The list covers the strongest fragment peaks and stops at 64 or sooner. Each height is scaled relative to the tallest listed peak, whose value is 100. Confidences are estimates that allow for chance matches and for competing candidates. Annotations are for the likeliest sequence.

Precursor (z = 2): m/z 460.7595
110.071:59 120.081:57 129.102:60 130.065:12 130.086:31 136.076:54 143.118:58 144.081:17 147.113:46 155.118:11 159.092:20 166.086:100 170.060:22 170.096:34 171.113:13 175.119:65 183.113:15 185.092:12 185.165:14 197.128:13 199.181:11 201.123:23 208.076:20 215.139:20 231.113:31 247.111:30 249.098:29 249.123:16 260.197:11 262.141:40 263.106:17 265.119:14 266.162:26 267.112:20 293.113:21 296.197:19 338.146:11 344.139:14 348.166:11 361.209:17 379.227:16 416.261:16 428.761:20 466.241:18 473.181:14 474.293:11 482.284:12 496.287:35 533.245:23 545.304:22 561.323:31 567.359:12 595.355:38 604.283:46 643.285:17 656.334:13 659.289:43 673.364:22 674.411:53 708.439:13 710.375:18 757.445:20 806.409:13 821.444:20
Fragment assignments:
y1-H2O	129.102
y1-NH3	130.086
y1	147.113
b2-CH4SO	183.113
b2	247.111
y2	262.141
b3-CH4SO	296.197
y3	361.209
parent-CH4SO 2+	428.761
y4	474.293
y5	561.323
y6	674.411
y7-CH4SO	757.445
y7	821.444
Suggested sequence: VM[Oxidation]LSLVDK
Confidence: 99%
Also possible: n/a
PTMs: oxidation on M2
Molecular formula: C40H73N9O13S
Mass error: -0.4 ppm
Cleavages seen: 7 of 7
Source protein: Adenylosuccinate lyase (GQ588_05365, A0A857DIE7)
Residues: 357-364
Taxon: Dehalobacter restrictus

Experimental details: The sample was sourced from Dehalobacter restrictus. Digestion enzyme: trypsin. Which instrument and fragmentation? Orbitrap Exploris 480 and HCD.